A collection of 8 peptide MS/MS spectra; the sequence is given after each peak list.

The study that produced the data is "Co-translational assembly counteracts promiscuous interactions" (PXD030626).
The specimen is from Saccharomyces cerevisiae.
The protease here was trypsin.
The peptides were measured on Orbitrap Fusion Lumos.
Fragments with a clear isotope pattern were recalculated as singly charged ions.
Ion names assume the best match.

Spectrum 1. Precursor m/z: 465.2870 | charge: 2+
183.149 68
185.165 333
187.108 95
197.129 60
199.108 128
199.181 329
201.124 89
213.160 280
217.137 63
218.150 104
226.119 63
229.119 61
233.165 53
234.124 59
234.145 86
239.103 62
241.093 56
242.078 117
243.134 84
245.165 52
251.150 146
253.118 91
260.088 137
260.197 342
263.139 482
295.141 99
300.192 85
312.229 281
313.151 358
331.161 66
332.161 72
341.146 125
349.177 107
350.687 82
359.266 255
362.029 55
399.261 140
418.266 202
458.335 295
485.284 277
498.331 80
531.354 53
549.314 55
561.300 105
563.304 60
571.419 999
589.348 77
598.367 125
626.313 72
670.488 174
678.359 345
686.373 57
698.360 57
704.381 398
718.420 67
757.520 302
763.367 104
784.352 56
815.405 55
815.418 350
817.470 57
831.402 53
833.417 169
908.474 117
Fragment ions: y(2) at 260.20, y(3) at 359.27, y(4) at 458.34, y(5) at 571.42, y(6) at 670.49, y(7) at 757.52, b(3) at 260.09, b(3)-H2O at 242.08, b(4)-H2O at 341.15, internal SVI at 300.19, internal VIV at 312.23, internal SVIV at 399.26
Peptide: GDSVIVVLK
P(correct): 99%
Calculated monoisotopic mass: 928.5593 Da | Cleavages seen: 6 of 8 | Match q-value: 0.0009

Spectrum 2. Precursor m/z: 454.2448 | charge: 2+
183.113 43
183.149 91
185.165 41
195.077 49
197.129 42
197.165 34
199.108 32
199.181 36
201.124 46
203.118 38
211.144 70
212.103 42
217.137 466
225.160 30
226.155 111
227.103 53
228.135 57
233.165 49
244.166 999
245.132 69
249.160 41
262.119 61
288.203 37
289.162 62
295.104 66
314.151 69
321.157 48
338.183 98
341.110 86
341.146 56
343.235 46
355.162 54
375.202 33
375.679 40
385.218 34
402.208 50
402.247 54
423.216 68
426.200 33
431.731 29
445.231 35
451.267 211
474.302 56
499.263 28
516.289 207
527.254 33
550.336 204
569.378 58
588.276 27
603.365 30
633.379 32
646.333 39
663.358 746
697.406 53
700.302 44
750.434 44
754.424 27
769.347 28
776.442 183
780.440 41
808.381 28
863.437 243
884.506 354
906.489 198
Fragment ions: y(2) at 289.16, y(3) at 402.25, y(4) at 516.29, y(5) at 663.36, y(6) at 776.44, b(2) at 245.13, y(3)-NH3 at 385.22, y(4)-NH3 at 499.26, y(5)-NH3 at 646.33, a(2) at 217.14, internal LFN at 375.20
Peptide: MLFNINR
P(correct): 99%
Calculated monoisotopic mass: 906.4746 Da | Cleavages seen: 5 of 6 | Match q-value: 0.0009

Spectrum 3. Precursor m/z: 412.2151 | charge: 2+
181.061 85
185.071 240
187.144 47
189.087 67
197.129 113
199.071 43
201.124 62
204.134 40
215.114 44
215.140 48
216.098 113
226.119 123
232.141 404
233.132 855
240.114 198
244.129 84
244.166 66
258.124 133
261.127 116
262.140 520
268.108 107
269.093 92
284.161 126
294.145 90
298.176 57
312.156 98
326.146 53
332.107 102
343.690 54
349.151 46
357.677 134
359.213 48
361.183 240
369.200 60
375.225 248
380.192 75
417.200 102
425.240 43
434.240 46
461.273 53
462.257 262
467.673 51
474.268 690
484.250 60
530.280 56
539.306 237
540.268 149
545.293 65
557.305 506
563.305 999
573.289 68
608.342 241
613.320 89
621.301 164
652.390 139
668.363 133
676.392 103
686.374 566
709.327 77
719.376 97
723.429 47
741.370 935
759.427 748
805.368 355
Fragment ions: y(2) at 262.14, y(3) at 375.23, y(4) at 462.26, y(5) at 563.31, y(6) at 676.39, b(2) at 261.13, y(2)-H2O at 244.13, y(5)-H2O at 545.29, b(2)-CH4SO at 197.13, b(3)-CH4SO at 298.18, b(6)-CH4SO at 613.32, a(2) at 233.13, internal TSLD at 417.20
Peptide: M(+15.99)ITSLDK
P(correct): 99%
Calculated monoisotopic mass: 822.4157 Da | Cleavages seen: 5 of 6 | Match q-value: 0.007

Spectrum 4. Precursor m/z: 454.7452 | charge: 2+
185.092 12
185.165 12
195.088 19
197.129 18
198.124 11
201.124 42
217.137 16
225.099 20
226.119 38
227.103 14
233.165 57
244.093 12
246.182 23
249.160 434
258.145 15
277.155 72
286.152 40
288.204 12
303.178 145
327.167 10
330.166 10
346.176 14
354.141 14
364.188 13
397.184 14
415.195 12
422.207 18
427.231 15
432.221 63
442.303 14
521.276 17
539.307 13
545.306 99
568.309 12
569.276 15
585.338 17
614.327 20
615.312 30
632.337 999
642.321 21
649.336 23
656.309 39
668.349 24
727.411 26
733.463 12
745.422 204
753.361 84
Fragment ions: y(2) at 303.18, y(3) at 432.22, y(4) at 545.31, y(5) at 632.34, y(6) at 745.42, b(2) at 277.16, b(3) at 364.19, y(2)-NH3 at 286.15, y(3)-NH3 at 415.20, y(5)-H2O at 614.33, y(5)-NH3 at 615.31, y(6)-H2O at 727.41, b(3)-H2O at 346.18, a(2) at 249.16, internal LS at 201.12, internal SLE at 330.17
Peptide: YLSLEQR
P(correct): 99%
Calculated monoisotopic mass: 907.4763 Da | Cleavages seen: 5 of 6 | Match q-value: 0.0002

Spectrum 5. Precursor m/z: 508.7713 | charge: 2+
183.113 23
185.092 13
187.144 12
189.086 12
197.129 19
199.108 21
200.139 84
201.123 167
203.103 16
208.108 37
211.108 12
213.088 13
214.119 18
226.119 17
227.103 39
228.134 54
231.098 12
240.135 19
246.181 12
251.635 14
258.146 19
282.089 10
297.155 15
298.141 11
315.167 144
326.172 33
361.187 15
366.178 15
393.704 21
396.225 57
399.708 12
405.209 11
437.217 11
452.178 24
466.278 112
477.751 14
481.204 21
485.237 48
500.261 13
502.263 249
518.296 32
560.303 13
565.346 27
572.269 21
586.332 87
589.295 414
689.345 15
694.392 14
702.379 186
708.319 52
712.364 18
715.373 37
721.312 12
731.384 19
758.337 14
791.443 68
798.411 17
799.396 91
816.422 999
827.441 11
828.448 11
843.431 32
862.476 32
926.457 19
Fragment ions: y(3) at 405.21, y(4) at 502.26, y(4)(2+) at 251.64, y(5) at 589.30, y(6) at 702.38, y(7) at 816.42, b(2) at 201.12, b(3) at 315.17, y(4)-NH3 at 485.24, y(5)-NH3 at 572.27, y(7)-H2O at 798.41, y(7)-NH3 at 799.40, y(7)-H2O(2+) at 399.71, b(2)-H2O at 183.11, b(3)-H2O at 297.16, b(3)-NH3 at 298.14, precursor-NH3(2+) at 500.26, internal SP at 185.09, internal PT at 199.11, internal NL-CO at 200.14, internal TE-CO at 203.10, internal TE-H2O at 213.09, internal VN at 214.12, internal NL at 228.13, internal TE at 231.10
Peptide: TVNLSPTER
P(correct): 99%
Calculated monoisotopic mass: 1015.5298 Da | Cleavages seen: 5 of 8 | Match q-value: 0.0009

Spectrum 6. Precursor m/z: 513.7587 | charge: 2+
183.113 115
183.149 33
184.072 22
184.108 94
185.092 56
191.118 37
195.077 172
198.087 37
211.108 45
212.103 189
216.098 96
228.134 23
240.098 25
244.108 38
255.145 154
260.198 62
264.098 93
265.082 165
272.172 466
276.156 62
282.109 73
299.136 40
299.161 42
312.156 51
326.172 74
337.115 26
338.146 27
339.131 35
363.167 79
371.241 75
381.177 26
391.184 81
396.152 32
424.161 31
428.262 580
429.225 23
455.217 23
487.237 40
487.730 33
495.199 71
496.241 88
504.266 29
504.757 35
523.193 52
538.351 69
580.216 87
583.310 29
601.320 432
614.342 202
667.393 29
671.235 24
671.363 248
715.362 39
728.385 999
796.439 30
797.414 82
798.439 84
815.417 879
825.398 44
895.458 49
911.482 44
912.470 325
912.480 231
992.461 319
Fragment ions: y(2) at 276.16, y(3) at 391.18, y(4) at 504.27, y(5) at 601.32, y(6) at 715.36, b(2) at 211.11, b(3) at 312.16, y(4)-NH3 at 487.24, y(5)-H2O at 583.31, a(2) at 183.11, precursor-H2O(2+) at 504.76
Peptide: (-17.03)-QVTNPIDEK
P(correct): 90%
Calculated monoisotopic mass: 1025.5029 Da | Cleavages seen: 6 of 8 | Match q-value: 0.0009

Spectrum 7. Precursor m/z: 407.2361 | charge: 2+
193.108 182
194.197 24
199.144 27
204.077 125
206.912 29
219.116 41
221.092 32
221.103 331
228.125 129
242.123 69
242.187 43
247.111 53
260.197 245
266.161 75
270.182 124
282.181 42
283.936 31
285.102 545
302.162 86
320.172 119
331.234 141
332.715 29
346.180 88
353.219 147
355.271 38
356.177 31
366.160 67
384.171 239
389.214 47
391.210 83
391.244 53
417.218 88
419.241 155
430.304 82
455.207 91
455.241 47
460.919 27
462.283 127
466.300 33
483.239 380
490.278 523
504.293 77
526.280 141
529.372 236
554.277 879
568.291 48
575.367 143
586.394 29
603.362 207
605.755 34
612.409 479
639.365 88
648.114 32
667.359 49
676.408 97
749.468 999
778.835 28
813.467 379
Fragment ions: y(2) at 260.20, y(3) at 331.23, y(4) at 430.30, y(5) at 529.37, y(6) at 676.41, b(2) at 285.10, b(3) at 384.17, b(4) at 483.24, b(4)(2+) at 242.12, b(5) at 554.28, b(6) at 667.36, y(2)-H2O at 242.19, y(6)-CH4SO at 612.41, b(2)-CH4SO at 221.10, b(3)-CH4SO at 320.17, b(3)-H2O at 366.16, b(4)-CH4SO at 419.24, b(5)-CH4SO at 490.28, b(6)-CH4SO at 603.36, a(3) at 356.18, a(4) at 455.24, a(5) at 526.28, a(6) at 639.37, precursor at 813.47, internal VVA at 270.18, internal M(+15.99)VV at 346.18, internal M(+15.99)VVA at 417.22
Peptide: HM(+15.99)VVALK
P(correct): 99%
Calculated monoisotopic mass: 812.4578 Da | Cleavages seen: 6 of 6 | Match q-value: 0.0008

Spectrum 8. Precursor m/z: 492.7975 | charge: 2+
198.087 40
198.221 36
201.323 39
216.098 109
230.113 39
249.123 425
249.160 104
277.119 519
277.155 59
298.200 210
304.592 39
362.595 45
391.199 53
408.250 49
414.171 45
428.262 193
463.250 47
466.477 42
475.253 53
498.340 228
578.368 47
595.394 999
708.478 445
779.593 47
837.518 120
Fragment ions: y(4) at 498.34, y(5) at 595.39, y(5)(2+) at 298.20, y(6) at 708.48, y(7) at 837.52, b(2) at 277.12, y(5)-NH3 at 578.37, a(2) at 249.12
Peptide: FELPPLLR
P(correct): 99%
Calculated monoisotopic mass: 983.5804 Da | Cleavages seen: 4 of 7 | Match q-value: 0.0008